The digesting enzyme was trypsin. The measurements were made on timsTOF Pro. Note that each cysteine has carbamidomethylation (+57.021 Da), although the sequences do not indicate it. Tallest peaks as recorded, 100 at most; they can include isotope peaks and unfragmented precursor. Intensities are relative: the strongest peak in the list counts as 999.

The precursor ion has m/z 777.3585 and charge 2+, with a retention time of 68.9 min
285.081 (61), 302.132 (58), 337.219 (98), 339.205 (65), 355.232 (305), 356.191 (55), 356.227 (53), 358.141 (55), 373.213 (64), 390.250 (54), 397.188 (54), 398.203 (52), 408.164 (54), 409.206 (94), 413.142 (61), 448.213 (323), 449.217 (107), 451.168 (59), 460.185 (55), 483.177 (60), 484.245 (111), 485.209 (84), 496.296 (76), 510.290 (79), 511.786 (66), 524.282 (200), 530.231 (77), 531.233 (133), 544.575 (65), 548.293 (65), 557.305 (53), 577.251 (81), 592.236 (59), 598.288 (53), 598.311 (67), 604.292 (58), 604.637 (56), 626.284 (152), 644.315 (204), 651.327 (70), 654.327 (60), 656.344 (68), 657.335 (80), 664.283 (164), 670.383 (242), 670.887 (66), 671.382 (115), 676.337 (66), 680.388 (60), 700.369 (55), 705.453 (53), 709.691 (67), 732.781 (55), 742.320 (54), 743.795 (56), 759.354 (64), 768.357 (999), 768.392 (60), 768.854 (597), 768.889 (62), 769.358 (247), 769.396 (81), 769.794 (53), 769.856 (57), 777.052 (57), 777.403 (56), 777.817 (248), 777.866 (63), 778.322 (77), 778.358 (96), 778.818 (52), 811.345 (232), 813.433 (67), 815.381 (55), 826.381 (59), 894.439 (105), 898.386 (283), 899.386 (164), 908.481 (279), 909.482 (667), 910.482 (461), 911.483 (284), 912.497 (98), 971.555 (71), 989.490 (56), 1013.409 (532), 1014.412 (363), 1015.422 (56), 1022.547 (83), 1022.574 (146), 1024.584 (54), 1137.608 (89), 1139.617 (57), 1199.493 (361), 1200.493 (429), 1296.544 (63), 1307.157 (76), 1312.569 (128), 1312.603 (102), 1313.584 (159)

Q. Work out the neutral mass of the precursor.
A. A neutral mass of 1552.702 Da follows from (m/z − 1.00728) × 2.

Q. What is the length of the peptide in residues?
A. A total of 12 residues.

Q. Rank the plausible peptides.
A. QLLWDSFSEWDK (0.99)

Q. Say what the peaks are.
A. {"768.36": "p-18^2+", "768.85": "p-18^2+ iso1", "1013.41": "y8", "1200.49": "y9 iso1", "1014.41": "y8 iso1", "1199.49": "y9", "448.21": "y3", "355.23": "b3", "898.39": "y7", "769.36": "p-18^2+ iso2", "811.35": "y6", "524.28": "b4-17", "664.28": "y5", "899.39": "y7 iso1", "1312.57": "y10", "449.22": "y3 iso1", "337.22": "b3-18", "577.25": "y4", "656.34": "b5", "769.86": "p-18^2+ iso3", "1015.42": "y8 iso2"}

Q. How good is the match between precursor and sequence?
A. Referenced to the computed m/z of 777.3672, the error is -11.2 ppm.

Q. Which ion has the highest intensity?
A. The peak at m/z 768.357 is p-18^2+: the whole peptide after loss of water.